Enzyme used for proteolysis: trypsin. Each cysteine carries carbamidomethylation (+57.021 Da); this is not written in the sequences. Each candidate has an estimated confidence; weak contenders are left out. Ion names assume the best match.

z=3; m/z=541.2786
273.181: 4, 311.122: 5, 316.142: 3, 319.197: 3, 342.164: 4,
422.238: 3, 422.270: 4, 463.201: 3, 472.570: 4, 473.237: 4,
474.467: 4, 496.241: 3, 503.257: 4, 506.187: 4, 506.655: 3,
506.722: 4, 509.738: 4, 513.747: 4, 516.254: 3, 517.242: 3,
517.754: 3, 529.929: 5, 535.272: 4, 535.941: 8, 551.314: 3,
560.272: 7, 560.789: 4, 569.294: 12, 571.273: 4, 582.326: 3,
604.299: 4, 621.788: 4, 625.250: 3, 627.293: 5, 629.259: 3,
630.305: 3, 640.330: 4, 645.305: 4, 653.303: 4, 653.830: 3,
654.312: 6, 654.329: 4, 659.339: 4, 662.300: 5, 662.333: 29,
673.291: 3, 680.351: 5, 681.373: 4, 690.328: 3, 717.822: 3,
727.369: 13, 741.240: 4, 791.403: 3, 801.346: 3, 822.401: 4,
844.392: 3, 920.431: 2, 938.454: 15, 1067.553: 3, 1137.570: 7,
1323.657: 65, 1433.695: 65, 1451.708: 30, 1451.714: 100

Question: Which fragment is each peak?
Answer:
422.270 y3
551.314 y4
680.351 y5
938.454 y7
1137.570 y9
569.294 y9^2+
1323.657 y10
662.333 y10^2+
1451.714 y11
791.403 y6-H2O
920.431 y7-H2O
560.789 y9-NH3^2+
653.830 y10-NH3^2+
1433.695 y11-H2O
535.272 p-H2O^3+

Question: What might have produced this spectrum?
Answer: {"GIQWAKEEEEKFK": "firm"}

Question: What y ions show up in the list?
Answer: y3, y4, y5, y7, y9, y10 and y11.

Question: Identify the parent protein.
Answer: methylcrotonoyl-CoA carboxylase (LOC104224193, A0A1U7W645, Nicotiana sylvestris), residues 513 to 525 (other genes whose proteins hold it: 2).

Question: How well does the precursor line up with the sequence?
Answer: Since the calculated m/z is 541.2789, the error works out to -0.5 ppm.